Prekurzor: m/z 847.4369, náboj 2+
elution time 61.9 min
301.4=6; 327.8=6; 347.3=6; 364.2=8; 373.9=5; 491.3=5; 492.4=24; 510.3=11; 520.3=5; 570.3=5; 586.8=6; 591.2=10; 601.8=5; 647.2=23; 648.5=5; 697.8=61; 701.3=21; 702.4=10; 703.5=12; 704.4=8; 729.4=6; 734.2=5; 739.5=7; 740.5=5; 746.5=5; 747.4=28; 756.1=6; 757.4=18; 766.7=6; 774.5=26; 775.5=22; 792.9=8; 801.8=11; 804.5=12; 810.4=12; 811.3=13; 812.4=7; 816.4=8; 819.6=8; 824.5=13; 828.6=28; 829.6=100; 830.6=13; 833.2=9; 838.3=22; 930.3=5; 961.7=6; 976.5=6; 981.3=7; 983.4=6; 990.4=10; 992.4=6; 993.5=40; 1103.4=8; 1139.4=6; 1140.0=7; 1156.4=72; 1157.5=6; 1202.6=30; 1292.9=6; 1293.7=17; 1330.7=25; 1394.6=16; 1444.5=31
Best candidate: SLVTHYC(+57.02)ELVGANPK(+6.02)
Match probability: 0.99
Could also be: n/a
Mods: carbamidomethylation on C7 and a heavy SILAC label on K15 | Calculated mass: 1692.8601 Da | Explained intensity: 54% | Cleavages seen: 11 of 14 | From protein: N-terminal kinase-like protein (Scyl1, Q9EQC5) | Position in protein: 235-249 | Species: Mus musculus
Fragment ions:
301.4=6 = unassigned; 327.8=6 = unassigned; 347.3=6 = y3-NH3+; 364.2=8 = y3+; 373.9=5 = unassigned; 491.3=5 = unassigned; 492.4=24 = y5+; 510.3=11 = a5+; 520.3=5 = b5-H2O+; 570.3=5 = unassigned; 586.8=6 = unassigned; 591.2=10 = y6+; 601.8=5 = unassigned; 647.2=23 = y11++; 648.5=5 = unassigned; 697.8=61 = y12++; 701.3=21 = b6+; 702.4=10 = b6+ M+1; 703.5=12 = unassigned; 704.4=8 = unassigned; 729.4=6 = unassigned; 734.2=5 = unassigned; 739.5=7 = unassigned; 740.5=5 = unassigned; 746.5=5 = unassigned; 747.4=28 = y13++; 756.1=6 = unassigned; 757.4=18 = unassigned; 766.7=6 = unassigned; 774.5=26 = unassigned; 775.5=22 = unassigned; 792.9=8 = unassigned; 801.8=11 = unassigned; 804.5=12 = unassigned; 810.4=12 = unassigned; 811.3=13 = unassigned; 812.4=7 = unassigned; 816.4=8 = y8-NH3+; 819.6=8 = unassigned; 824.5=13 = unassigned; 828.6=28 = unassigned; 829.6=100 = unassigned; 830.6=13 = unassigned; 833.2=9 = y8+; 838.3=22 = p-H2O++; 930.3=5 = unassigned; 961.7=6 = unassigned; 976.5=6 = y9-NH3+; 981.3=7 = unassigned; 983.4=6 = unassigned; 990.4=10 = b8+; 992.4=6 = unassigned; 993.5=40 = y9+; 1103.4=8 = b9+; 1139.4=6 = y10-NH3+; 1140.0=7 = unassigned; 1156.4=72 = y10+; 1157.5=6 = y10+ M+1; 1202.6=30 = b10+; 1292.9=6 = unassigned; 1293.7=17 = y11+; 1330.7=25 = b12+; 1394.6=16 = y12+; 1444.5=31 = b13+

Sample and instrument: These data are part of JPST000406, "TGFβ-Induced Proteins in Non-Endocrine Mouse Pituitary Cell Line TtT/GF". The analysed material came from Mus musculus. Recorded for this sample: strain: TtT/GF; material: cultured cells; silac mix: vehicle (light) and SB431542 TGFβ receptor I inhibitor (heavy); fraction: fraction 14. Peptides were generated by digestion with trypsin. The experiment used LTQ Orbitrap as its mass spectrometer. Fragment masses are of low resolution, good to about 0.5 m/z.